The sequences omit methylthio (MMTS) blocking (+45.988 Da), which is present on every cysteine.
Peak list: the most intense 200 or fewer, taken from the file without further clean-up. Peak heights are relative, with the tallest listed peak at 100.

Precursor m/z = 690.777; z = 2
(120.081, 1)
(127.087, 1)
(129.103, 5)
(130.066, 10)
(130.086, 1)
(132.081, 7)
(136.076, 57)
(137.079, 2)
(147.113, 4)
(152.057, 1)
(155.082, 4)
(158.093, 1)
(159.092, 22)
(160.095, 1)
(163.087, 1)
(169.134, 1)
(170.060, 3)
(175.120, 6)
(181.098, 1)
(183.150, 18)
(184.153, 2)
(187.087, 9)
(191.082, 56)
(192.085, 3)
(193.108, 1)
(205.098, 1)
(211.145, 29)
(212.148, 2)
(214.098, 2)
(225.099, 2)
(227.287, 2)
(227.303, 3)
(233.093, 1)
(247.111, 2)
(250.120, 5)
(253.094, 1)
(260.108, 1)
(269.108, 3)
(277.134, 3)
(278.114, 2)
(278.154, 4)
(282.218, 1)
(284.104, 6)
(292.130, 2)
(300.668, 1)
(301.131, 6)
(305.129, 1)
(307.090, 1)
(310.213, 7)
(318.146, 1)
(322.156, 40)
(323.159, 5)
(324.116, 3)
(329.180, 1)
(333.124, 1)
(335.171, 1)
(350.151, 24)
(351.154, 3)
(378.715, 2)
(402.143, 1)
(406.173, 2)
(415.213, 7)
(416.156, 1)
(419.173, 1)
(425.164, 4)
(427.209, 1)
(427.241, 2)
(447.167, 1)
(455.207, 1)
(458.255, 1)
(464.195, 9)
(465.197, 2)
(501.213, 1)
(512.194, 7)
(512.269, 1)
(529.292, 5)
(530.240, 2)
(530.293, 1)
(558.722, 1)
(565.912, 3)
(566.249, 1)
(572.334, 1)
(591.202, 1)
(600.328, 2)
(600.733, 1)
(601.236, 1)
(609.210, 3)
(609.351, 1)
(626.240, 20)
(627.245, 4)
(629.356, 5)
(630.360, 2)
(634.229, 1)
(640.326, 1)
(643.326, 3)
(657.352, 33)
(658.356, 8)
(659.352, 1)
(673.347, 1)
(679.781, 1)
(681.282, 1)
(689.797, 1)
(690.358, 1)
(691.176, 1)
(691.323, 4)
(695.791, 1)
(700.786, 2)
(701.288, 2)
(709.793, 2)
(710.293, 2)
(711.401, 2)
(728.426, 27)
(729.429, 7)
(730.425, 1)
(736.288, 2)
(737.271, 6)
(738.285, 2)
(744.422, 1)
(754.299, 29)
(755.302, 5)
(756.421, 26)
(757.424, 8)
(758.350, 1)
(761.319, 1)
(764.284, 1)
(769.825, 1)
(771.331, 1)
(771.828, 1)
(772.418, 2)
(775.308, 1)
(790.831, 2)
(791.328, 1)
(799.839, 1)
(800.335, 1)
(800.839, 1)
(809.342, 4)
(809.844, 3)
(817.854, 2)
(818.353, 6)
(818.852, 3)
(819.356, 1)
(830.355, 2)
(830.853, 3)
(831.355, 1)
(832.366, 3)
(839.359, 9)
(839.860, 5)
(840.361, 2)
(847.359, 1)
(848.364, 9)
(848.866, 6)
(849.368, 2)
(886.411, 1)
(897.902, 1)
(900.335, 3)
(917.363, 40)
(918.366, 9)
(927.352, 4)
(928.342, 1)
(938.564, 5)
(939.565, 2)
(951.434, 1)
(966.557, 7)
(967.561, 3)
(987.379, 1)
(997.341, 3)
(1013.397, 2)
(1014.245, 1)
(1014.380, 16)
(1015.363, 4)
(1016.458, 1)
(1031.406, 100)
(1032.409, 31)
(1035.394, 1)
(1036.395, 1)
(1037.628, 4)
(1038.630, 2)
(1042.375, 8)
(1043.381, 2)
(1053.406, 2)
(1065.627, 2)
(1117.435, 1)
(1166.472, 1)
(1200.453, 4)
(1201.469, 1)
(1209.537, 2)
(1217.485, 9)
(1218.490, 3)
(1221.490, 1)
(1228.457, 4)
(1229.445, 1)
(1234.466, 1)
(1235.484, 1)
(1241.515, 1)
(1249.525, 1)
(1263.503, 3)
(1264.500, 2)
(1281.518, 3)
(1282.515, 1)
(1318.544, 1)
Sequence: YWNYQNSTCR (very strong)
Mods: only the fixed ones
Chemical formula: C59H81N17O18S2
Cleavages seen: 9 of 9
Measured neutral mass: 1379.539 Da
Specificity: one end was not made by the enzyme
Order taken from the database: none
Peak identities: y1 175.120; y2 324.116; y3 425.164; y4 512.194; y5 626.240; y6 754.299; y7 917.363; y8 1031.406; y9 1217.485; b2 350.151; b3 464.195; y1-NH3 158.093; y2-NH3 307.090; y5-NH3 609.210; y6-H2O 736.288; y6-NH3 737.271; y7-NH3 900.335; y8-H2O 1013.397; y8-NH3 1014.380; y9-NH3 1200.453; y9-NH3++ 600.733; b3-NH3 447.167; b5-NH3 738.285; a2 322.156; int NY-CO 250.120; int NY 278.114; int YQ 292.130; int WN 301.131; int NYQ 406.173; immonium Y 136.076; immonium W 159.092; immonium Y M+1 137.079; immonium W M+1 160.095; a2 M+1 323.159; b2 M+1 351.154; b3 M+1 465.197; y9-NH3++ M+1 601.236; y5 M+1 627.245; y6 M+1 755.302; y7 M+1 918.366; y8 M+1 1032.409; y9 M+1 1218.490

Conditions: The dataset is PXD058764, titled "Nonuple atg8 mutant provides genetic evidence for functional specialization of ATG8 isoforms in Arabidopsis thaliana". The biological material was derived from Arabidopsis thaliana. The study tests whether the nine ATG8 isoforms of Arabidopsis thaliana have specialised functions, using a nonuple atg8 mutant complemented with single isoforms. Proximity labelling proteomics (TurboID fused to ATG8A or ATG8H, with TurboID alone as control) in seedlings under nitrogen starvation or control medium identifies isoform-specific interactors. Experimental condition: strain: Col-0; material: seedlings, 7-day-old; extract: streptavidin pull-down of biotinylated proteins, on-bead trypsin digest. For digestion, trypsin was used. MS instrument: Orbitrap Exploris 480 | fragmentation: HCD.